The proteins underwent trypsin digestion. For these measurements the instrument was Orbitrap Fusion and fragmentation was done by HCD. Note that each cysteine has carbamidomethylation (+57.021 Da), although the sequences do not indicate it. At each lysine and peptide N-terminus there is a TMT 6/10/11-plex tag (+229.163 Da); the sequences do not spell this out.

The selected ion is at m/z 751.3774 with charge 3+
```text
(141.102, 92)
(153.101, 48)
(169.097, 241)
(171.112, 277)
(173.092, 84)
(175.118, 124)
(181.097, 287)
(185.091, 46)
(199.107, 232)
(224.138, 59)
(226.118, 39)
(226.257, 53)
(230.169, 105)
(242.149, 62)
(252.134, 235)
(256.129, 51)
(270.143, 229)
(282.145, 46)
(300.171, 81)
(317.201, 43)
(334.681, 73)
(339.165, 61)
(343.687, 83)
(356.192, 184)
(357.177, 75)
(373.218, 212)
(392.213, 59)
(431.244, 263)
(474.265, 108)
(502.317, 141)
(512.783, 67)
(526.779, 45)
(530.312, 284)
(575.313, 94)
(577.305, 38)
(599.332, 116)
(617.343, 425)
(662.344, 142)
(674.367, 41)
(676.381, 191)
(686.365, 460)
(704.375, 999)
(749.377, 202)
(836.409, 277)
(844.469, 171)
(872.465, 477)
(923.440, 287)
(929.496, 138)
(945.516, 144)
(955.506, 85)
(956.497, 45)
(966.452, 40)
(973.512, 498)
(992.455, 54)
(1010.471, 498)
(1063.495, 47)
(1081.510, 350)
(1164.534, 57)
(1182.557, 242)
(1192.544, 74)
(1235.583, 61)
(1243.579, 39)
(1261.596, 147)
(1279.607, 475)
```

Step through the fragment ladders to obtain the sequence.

The neutral mass of the precursor (m/z 751.3774, 3+) is 2251.110 Da.

Here is the y series, read from the C-terminus and starting from water plus a proton (19.018):
y1 175.118: +156.100 = R
y3 373.218: +198.100 = a mass that would fit P + T
y4 474.265: +101.047 = T
y5 575.313: +101.048 = T
y6 662.344: +87.031 = S
y7 749.377: +87.033 = S
y8 836.409: +87.032 = S
y9 923.440: +87.031 = S
y10 1010.471: +87.031 = S
y11 1081.510: +71.039 = A
y12 1182.557: +101.047 = T
y13 1279.607: +97.050 = P
What is left from the last y ion to MH+: 972.51 = a stretch of undetermined residues

b series, N-terminal end first, starting from the mass of a proton (1.007):
b1 317.201: +316.194 = S with the terminal +229.16
b2 431.244: +114.043 = N
b3 530.312: +99.068 = V
b4 617.343: +87.031 = S
b5 704.375: +87.032 = S
b7 872.465: +168.090 = a mass that would fit A + P
b8 973.512: +101.047 = T

From these steps alone: SNVSS[168.090]TPTASSSSSTT[198.100]R.

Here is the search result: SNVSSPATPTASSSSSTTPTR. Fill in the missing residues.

168.090 Da is PA, whose residues add up to 168.090.
198.100 Da is PT, whose residues add up to 198.100.
Its calculated mass is 2251.113 Da, and the precursor gives 2251.110.

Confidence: confident, 99%
Interpreted peaks: [(141.102, "internal PA-CO"), (169.097, "internal PA"), (171.112, "internal TP-CO"), (173.092, "internal AT"), (175.118, "y1"), (181.097, "internal TP-H2O"), (185.091, "internal SP"), (199.107, "internal TP"), (230.169, "intact tag"), (252.134, "internal PAT-H2O"), (256.129, "internal SPA"), (270.143, "internal PAT"), (317.201, "b1"), (356.192, "y3-NH3"), (357.177, "internal SPAT"), (373.218, "y3"), (431.244, "b2"), (474.265, "y4"), (502.317, "a3"), (530.312, "b3"), (575.313, "y5"), (599.332, "b4-H2O"), (617.343, "b4"), (662.344, "y6"), (676.381, "a5"), (686.365, "b5-H2O"), (704.375, "b5"), (749.377, "y7"), (836.409, "y8"), (844.469, "a7"), (872.465, "b7"), (923.440, "y9"), (945.516, "a8"), (955.506, "b8-H2O"), (973.512, "b8"), (992.455, "y10-H2O"), (1010.471, "y10"), (1063.495, "y11-H2O"), (1081.510, "y11"), (1182.557, "y12"), (1261.596, "y13-H2O"), (1279.607, "y13")]